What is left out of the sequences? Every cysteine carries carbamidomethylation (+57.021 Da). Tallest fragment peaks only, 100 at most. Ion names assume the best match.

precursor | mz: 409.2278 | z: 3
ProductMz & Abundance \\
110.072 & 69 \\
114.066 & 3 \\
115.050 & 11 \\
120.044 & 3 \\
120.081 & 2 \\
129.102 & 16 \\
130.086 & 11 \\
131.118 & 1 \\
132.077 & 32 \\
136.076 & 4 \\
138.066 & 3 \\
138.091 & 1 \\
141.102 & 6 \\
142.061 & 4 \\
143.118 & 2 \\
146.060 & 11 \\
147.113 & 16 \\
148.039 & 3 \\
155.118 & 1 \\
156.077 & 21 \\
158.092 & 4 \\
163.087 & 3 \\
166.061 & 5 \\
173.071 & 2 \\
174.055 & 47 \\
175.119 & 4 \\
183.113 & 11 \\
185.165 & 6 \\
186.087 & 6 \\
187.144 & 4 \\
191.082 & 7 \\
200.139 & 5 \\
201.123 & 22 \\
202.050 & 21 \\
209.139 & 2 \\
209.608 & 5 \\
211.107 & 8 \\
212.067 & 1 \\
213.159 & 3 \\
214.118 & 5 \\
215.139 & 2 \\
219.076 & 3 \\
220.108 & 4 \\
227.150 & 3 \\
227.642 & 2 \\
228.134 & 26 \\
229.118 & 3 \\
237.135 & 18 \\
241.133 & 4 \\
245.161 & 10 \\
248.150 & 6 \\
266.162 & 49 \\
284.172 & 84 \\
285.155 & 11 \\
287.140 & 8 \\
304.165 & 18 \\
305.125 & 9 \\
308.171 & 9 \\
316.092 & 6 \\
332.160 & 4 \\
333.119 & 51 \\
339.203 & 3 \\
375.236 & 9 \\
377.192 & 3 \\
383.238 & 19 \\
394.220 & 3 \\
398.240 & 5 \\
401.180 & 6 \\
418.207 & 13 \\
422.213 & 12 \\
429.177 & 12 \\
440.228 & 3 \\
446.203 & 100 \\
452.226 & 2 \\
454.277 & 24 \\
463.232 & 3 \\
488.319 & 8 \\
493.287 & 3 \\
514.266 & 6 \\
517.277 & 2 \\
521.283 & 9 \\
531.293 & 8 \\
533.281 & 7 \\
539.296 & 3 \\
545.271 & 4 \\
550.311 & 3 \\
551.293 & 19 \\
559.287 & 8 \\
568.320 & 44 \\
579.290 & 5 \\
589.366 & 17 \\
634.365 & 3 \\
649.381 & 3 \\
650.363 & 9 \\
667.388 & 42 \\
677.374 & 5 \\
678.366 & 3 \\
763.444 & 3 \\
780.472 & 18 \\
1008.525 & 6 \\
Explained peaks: 110.072 immonium H, 129.102 y1-18, 130.086 y1-17, 147.113 y1, 158.092 NA-28 internal, 185.165 IV-28 internal, 186.087 NA internal, 200.139 a2, 209.139 VH-28 internal, 211.107 b2-17, 213.159 IV internal, 214.118 VN internal, 227.642 y4^2, 228.134 b2, 237.135 VH internal, 266.162 y2-18, 284.172 y2, 285.155 VNA internal, 304.165 W[Dioxidation]I-28 internal, 305.125 NW[Dioxidation]-28 internal, 308.171 AVH internal, 332.160 W[Dioxidation]I internal, 333.119 NW[Dioxidation] internal, 383.238 y3, 398.240 IVNA internal, 418.207 a3, 422.213 NAVH internal, 429.177 b3-17, 446.203 b3, 454.277 y4, 531.293 a4, 545.271 NW[Dioxidation]IV internal, 551.293 y5-17, 559.287 b4, 568.320 y5, 650.363 y6-17, 667.388 y6, 763.444 y7-17, 780.472 y7
Interpretation: INW[Dioxidation]IVNAVHK
Match probability: 0.90
Other candidates: -
Modified residues: dioxidation on W3
Formula: C56H88N16O15
Calculated mass: 1224.6615 Da
Bond coverage: 8 of 9
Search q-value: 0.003

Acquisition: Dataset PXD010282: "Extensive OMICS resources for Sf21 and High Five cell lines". Species in the dataset: Spodoptera frugiperda and Trichoplusia ni. Experimental condition: strain: Sf21; material: cells; extract: tryptic peptides, high pH reversed-phase prefractionated; method: MaxQuant Andromeda peak list, HCD FTMS. Digested with trypsin. Charge deconvolution was applied to those fragments whose charge was readable.